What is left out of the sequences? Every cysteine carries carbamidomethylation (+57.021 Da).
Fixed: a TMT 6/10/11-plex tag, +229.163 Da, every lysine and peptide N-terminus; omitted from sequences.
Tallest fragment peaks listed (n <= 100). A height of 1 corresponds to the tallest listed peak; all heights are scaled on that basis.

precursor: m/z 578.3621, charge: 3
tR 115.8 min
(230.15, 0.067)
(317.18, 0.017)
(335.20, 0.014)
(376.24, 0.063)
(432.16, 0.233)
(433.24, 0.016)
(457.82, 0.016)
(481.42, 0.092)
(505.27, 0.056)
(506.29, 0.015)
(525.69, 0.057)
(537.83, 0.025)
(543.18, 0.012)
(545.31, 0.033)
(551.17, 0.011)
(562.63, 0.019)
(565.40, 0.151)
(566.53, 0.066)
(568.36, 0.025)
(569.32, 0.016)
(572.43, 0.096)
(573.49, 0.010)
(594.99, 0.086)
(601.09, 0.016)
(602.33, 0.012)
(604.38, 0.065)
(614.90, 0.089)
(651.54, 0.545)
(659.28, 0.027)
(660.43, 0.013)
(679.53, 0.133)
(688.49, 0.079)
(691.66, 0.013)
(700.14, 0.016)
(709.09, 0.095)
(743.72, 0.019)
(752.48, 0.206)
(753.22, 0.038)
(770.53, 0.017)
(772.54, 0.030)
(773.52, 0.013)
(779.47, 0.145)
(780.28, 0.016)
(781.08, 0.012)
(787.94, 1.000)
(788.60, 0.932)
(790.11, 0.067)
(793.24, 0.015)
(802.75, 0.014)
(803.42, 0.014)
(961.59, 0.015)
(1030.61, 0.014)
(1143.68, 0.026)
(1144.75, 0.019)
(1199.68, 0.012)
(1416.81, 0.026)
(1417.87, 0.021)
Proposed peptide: SDLGGIKVEK (confidence 99%)
Molecular formula: C69[13C]12H140N15[15N]3O22 | Explained intensity: 39% | Backbone bonds with an ion: 8 of 9 | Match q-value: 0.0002 | From protein: Cathepsin D (Ctsd, P24268) | Precursor neutral mass: 1732.064 Da
Peak labels: 376.24 -> y1+; 505.27 -> y2+; 604.38 -> y3+; 481.42 -> y4++; 537.83 -> y5++; 594.99 -> y7++; 651.54 -> y8++; 1416.81 -> y9+; 709.09 -> y9++; 317.18 -> b1+; 432.16 -> b2+; 545.31 -> b3+; 659.28 -> b5+; 772.54 -> b6+; 565.40 -> b7++; 614.90 -> b8++; 679.53 -> b9++; 572.43 -> parent-H2O+++; 433.24 -> b2+ M+1; 506.29 -> y2+ M+1; 660.43 -> b5+ M+1; 773.52 -> b6+ M+1; 1417.87 -> y9+ M+1

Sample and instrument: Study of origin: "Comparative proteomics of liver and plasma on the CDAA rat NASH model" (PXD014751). Sample species: Rattus norvegicus. The sample: strain: Han Wistar (RjHan:WI); time: 12 weeks on diet; diet: CDAA and CSAA animals mixed in one TMT plex. Protease used: trypsin. The instrument in this experiment was Orbitrap Fusion Lumos; ions were fragmented by CID. Expect fragment mass errors of up to 0.5 m/z.